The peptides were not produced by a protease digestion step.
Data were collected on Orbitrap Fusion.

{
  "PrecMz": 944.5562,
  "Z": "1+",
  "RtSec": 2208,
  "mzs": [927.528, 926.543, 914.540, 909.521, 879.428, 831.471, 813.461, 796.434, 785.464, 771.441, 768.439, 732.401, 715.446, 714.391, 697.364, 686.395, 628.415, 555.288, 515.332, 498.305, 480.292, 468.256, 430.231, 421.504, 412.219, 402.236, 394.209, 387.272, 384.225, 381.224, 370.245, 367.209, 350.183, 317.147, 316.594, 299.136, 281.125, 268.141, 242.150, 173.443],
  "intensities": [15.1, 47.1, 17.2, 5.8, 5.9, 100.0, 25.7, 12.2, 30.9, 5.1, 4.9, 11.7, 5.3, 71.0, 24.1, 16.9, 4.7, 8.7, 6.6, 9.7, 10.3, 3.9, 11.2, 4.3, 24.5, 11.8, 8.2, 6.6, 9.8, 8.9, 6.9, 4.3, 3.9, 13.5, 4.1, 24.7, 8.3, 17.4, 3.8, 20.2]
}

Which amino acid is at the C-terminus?
L/I, that is, leucine or isoleucine.

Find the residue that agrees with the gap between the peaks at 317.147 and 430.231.
A gap of 113.084 fits leucine or isoleucine (L/I), residue mass 113.084.

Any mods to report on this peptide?
No, none to report.

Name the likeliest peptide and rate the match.
* AASSIQRVL (confidence 99%)

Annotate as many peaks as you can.
714.391: b7, 926.543: precursor-H2O, 785.464: a8, 813.461: b8, 299.136: b4-H2O, 412.219: b5-H2O, 697.364: b7-NH3, 686.395: a7, 927.528: precursor-NH3, 317.147: b4, 796.434: b8-NH3, 402.236: a5, 430.231: b5, 498.305: y4-NH3, 515.332: y4, 387.272: y3, 715.446: y6, 628.415: y5, 242.150: int. IQ